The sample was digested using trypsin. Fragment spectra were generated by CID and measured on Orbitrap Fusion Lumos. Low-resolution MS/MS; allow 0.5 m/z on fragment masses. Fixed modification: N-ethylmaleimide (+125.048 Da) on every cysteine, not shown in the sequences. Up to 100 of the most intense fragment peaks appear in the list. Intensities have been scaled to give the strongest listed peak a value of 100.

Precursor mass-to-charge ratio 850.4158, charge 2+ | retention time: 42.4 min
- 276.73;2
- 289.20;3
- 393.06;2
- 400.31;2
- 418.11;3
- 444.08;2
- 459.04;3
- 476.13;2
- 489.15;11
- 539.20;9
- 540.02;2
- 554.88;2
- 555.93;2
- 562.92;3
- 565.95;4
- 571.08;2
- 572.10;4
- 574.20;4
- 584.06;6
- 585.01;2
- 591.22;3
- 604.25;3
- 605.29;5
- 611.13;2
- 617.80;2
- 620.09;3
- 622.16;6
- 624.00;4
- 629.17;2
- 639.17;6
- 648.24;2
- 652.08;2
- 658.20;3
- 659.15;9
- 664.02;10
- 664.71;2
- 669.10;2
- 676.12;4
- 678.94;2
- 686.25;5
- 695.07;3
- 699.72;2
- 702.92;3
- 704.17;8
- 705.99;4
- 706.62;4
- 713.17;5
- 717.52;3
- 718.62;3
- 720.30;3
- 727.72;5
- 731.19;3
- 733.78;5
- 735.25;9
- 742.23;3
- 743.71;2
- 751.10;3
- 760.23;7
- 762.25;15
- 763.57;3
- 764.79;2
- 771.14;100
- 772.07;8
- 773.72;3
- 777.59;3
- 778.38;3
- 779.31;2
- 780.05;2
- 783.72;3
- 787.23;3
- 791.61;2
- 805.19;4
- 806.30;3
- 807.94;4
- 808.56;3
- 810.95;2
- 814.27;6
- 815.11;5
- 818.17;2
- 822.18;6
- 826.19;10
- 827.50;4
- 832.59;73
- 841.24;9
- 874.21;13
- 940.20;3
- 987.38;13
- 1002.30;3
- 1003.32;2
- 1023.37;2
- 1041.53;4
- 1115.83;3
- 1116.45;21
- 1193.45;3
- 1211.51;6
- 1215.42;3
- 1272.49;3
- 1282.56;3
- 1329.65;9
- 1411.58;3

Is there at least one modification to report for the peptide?
No, there is none to report.

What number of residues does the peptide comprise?
Peptide length = 17 residues.

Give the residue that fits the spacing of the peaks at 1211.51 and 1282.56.
The separation is 71.05, consistent with alanine (A) at residue mass 71.04.

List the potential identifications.
ASPDGGVELNTGLAENR
Confidence in the match: very high, 99%
Not ruled out: none close

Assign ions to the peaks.
418.11 = y3, 489.15 = y4, 584.06 = b7, 585.01 = b7 M+1, 659.15 = y6, 713.17 = b8, 742.23 = y7-H2O, 760.23 = y7, 762.25 = y15-H2O++, 771.14 = y15++, 826.19 = b9, 841.24 = prec-H2O++, 874.21 = y8, 987.38 = y9, 1023.37 = b11-H2O, 1116.45 = y10, 1193.45 = b13-H2O, 1211.51 = b13, 1215.42 = y11, 1272.49 = y12, 1282.56 = b14, 1329.65 = y13, 1411.58 = b15

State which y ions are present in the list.
y3, y4, y6, y7, y8, y9, y10, y11, y12, y13 and y15.

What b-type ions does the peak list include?
b7, b8, b9, b13, b14 and b15.

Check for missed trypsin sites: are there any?
None were missed.

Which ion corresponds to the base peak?
m/z 771.14 is due to y15++, that is, the last 15 residues (PDGGVELNTGLAENR), charge 2+.